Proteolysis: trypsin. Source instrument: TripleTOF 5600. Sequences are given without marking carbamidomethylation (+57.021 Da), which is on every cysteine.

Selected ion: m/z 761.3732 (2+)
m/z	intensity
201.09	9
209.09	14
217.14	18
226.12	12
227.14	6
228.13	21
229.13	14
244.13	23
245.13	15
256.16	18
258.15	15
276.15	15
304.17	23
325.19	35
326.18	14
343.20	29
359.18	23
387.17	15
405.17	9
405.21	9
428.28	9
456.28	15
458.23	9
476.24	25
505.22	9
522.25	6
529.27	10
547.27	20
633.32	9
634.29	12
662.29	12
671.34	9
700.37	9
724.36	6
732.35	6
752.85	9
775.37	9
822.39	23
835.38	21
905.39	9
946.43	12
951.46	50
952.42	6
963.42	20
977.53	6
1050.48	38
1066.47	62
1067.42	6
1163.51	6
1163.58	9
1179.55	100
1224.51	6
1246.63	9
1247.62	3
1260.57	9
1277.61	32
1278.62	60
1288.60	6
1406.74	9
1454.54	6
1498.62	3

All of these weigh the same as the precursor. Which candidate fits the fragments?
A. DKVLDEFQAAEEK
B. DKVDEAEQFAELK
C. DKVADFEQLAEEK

A, sequence DKVLDEFQAAEEK. b and y ion matches: 12 for A, 6 for B and 8 for C.

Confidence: 99%
Peak identities: 276.15 is y2; 476.24 is y4; 547.27 is y5; 822.39 is y7; 951.46 is y8; 1066.47 is y9; 1179.55 is y10; 1278.62 is y11; 1406.74 is y12; 244.13 is b2; 343.20 is b3; 456.28 is b4; 258.15 is y2-H2O; 458.23 is y4-H2O; 529.27 is y5-H2O; 226.12 is b2-H2O; 325.19 is b3-H2O; 326.18 is b3-NH3; 752.85 is parent-NH3²⁺; 201.09 is int(AE)